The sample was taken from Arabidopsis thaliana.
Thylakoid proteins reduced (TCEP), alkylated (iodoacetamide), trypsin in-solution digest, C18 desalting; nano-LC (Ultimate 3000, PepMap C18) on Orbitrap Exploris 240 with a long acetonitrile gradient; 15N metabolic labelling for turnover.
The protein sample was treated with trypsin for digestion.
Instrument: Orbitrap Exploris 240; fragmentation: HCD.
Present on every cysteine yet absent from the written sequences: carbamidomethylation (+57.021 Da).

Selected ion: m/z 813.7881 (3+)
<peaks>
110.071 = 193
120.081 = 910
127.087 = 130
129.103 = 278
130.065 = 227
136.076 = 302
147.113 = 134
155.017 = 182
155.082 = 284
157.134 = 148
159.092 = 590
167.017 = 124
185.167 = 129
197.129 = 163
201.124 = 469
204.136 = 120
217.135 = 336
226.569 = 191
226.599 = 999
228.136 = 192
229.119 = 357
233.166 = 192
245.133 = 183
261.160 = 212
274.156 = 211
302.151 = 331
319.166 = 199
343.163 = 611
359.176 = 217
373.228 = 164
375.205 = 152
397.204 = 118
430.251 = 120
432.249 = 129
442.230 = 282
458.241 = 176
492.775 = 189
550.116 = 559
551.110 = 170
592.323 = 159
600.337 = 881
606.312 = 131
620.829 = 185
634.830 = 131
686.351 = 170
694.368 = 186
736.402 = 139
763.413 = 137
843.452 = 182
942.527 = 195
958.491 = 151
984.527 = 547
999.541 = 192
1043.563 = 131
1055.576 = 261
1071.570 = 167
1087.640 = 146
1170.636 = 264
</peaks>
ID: DLNVVGFGLIGWLAPSSIPAIN[Deamidated]GK, probability 90%
Mods: deamidation on N22 | Error: +8.8 ppm | Share of listed intensity explained: 42% | Backbone bonds with an ion: 10 of 23 | Precursor neutral mass: 2438.342 Da | Stretches of unproven order: D1-L2, V5-L13, P15-I18, P19-A20
Marked peaks: 120.081 imm(F) | 129.103 y1-H2O | 147.113 y1 | 159.092 imm(W) | 201.124 a2 | 204.136 y2 | 229.119 b2 | 319.166 y3 | 343.163 b3 | 375.205 int. GFGL | 432.249 y4 | 442.230 b4 | 492.775 y10(2+) | 600.337 y6 | 984.527 y10 | 999.541 y20(2+) | 1055.576 y11